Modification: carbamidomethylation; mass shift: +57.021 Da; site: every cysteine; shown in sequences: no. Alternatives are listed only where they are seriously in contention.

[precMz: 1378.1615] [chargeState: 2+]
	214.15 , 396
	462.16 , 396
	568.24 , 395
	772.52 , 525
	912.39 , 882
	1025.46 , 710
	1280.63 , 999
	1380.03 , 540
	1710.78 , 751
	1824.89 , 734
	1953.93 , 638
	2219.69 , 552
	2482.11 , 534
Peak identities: none
Top hit: none found
Measured neutral mass: 2754.308 Da

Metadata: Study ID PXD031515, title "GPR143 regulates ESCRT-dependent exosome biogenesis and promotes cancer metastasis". Organism: Homo sapiens. Recorded on Q Exactive.